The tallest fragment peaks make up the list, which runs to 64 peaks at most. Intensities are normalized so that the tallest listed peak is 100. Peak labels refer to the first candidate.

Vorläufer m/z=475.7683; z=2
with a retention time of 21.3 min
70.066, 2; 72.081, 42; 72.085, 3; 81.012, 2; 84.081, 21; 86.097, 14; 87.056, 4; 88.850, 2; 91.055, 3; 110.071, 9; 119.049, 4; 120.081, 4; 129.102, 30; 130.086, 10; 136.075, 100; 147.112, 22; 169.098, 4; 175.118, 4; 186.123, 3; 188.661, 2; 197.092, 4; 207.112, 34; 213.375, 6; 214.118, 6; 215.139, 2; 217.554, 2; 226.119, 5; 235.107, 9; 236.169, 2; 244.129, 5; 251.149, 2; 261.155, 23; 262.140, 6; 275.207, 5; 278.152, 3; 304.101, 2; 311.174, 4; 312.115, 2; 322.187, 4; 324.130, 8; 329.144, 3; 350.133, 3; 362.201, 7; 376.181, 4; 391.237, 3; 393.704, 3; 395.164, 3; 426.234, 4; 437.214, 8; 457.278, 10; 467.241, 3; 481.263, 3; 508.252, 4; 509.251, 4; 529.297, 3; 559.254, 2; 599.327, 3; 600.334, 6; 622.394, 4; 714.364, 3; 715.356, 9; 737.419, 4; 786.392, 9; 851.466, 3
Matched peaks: 72.081 -> immonium V; 84.081 -> immonium K-NH3; 86.097 -> immonium L/I; 87.056 -> immonium N; 120.081 -> immonium F; 129.102 -> y1-H2O; 130.086 -> y1-NH3; 147.112 -> y1; 186.123 -> a2; 197.092 -> b2-NH3; 214.118 -> b2; 275.207 -> y2; 312.115 -> b3-NH3; 329.144 -> b3; 350.133 -> internal-DFS; 426.234 -> y7 2+; 622.394 -> y5; 737.419 -> y6; 851.466 -> y7
First choice: VNDFSIKK (confidence 0.98)
Modified residues: none
Precursor mass error: -1.3 ppm
Intensity explained: 36%
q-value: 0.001
Measured neutral mass: 949.522 Da
Order not shown by the fragments: F4-I6

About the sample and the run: The sample originates from Maribacter sp. MAR_2009_72. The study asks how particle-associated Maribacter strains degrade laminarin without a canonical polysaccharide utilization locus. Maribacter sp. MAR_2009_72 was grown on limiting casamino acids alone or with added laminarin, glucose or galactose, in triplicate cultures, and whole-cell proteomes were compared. Conditions of this sample: strain: MAR_2009_72 (DSM 29384); material: cells; medium: HaHa_100V with 0.3 g/L casamino acids; treatment: galactose; dose: 2 g/L; time: harvest at OD600 0.25. Proteolysis was carried out with trypsin. How were the spectra acquired? On Q Exactive HF, using HCD.